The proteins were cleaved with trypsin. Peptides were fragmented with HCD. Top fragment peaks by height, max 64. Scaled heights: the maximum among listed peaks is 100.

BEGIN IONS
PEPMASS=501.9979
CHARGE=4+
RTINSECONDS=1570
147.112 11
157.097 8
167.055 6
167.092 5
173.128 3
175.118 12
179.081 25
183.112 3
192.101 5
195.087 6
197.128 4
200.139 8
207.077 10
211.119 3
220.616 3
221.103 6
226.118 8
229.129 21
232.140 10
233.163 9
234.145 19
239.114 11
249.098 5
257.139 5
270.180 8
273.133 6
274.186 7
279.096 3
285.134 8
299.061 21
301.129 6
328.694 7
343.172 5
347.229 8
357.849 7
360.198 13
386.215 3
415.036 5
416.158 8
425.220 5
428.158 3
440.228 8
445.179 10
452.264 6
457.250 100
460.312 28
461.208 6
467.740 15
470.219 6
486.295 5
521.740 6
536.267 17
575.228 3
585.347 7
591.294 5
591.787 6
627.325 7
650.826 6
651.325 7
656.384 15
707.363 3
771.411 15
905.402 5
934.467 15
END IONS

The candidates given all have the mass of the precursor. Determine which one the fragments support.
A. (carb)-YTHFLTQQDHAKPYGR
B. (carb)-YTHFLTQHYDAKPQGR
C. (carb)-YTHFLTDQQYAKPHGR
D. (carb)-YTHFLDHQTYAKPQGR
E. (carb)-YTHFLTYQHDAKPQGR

Choice B, (carb)-YTHFLTQHYDAKPQGR.

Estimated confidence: 99%
Ions assigned: 175.118 is y1 | 232.140 is y2 | 360.198 is y3 | 457.250 is y4 | 229.129 is y4²⁺ | 585.347 is y5 | 656.384 is y6 | 328.694 is y6²⁺ | 771.411 is y7 | 934.467 is y8 | 467.740 is y8²⁺ | 536.267 is y9²⁺ | 357.849 is y9³⁺ | 650.826 is y11²⁺ | 707.363 is y12²⁺ | 425.220 is y14⁴⁺ | 207.077 is b1 | 445.179 is b3 | 343.172 is y3-NH3 | 440.228 is y4-NH3 | 220.616 is y4-NH3²⁺ | 591.294 is y10-H2O²⁺ | 591.787 is y10-NH3²⁺ | 179.081 is a1 | 200.139 is int(AK) | 211.119 is int(TH-CO) | 221.103 is int(TH-H2O) | 226.118 is int(PQ) | 239.114 is int(TH) | 257.139 is int(HF-CO) | 273.133 is int(HY-CO) | 279.096 is int(YD) | 285.134 is int(HF) | 301.129 is int(HY) | 416.158 is int(HYD) | 651.325 is y11²⁺ iso1